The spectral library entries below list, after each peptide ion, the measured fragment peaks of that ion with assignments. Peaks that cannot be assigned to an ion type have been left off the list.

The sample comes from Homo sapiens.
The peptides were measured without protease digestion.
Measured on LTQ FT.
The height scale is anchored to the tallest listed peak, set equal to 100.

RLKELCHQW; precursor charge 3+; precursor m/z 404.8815
110.071 24 "Imm-H"
159.091 39 "Imm-W"
205.097 12 "y1"
242.197 11 "a2"
264.168 12 "b4^2"
270.192 11 "b2"
315.144 15 "y2-H2O"
316.129 9 "y2-NH3"
398.286 22 "b3"
470.212 8 "y3"
556.197 9 "y4-NH3"
852.485 100 "a7"
880.483 58 "b7"
1008.535 25 "b8"
Confidence in the match: 99%

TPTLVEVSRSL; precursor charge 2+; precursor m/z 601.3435
171.113 8 "a2"
187.144 7 "internal TL-CO"
199.107 12 "b2"
215.139 6 "internal TL"
300.155 5 "b3"
395.228 8 "y7^2"
413.238 6 "b4"
462.267 9 "y4"
512.308 8 "b5"
561.334 10 "y5"
592.338 10 "prec-H2O^2"
690.375 51 "y6"
789.446 53 "y7"
902.529 21 "y8"
1003.577 30 "y9"
1100.630 19 "y10"
1201.676 100 "prec"
Confidence in the match: 99%

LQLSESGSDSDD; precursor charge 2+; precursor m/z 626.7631
134.045 31 "y1"
225.124 29 "b2-NH3"
242.149 100 "b2"
249.072 53 "y2"
329.182 15 "internal QLS"
336.105 23 "y3"
355.232 42 "b3"
442.263 17 "b4"
571.314 18 "b5"
682.216 50 "y7"
Confidence in the match: 99%